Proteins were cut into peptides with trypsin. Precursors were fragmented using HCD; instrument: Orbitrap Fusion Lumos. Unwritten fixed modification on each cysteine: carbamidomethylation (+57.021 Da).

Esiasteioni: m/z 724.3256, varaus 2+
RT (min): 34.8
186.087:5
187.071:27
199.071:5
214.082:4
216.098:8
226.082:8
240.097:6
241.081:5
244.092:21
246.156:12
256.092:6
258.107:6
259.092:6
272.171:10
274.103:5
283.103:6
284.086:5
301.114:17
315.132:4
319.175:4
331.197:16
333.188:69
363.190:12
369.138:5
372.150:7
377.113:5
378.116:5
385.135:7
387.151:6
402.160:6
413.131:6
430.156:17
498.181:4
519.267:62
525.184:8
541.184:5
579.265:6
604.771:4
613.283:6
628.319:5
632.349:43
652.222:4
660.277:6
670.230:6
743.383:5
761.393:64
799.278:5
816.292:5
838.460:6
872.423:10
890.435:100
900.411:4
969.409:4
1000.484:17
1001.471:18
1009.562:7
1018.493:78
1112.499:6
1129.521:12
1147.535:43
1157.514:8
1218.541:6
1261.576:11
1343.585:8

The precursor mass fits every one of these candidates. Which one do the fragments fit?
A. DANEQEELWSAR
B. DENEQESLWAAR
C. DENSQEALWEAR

It is A, DANEQEELWSAR.

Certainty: confident
Ions assigned: 186.09 AN internal, 187.07 b2, 216.10 NE-CO internal, 226.08 NE-H2O internal, 240.10 EQ-H2O internal, 241.08 EE-H2O internal, 244.09 NE internal, 246.16 y2, 258.11 EQ internal, 259.09 EE internal, 283.10 b3-H2O, 284.09 b3-NH3, 301.11 b3, 315.13 ANE internal, 333.19 y3, 369.14 EQE-H2O internal, 372.15 NEQ internal, 387.15 EQE internal, 402.16 a4, 413.13 b4-NH3, 430.16 b4, 519.27 y4, 541.18 b5-NH3, 632.35 y5, 670.23 b6-NH3, 743.38 y6-H2O, 761.39 y6, 799.28 b7-NH3, 816.29 b7, 872.42 y7-H2O, 890.44 y7, 1000.48 y8-H2O, 1001.47 y8-NH3, 1018.49 y8, 1129.52 y9-H2O, 1147.54 y9, 1261.58 y10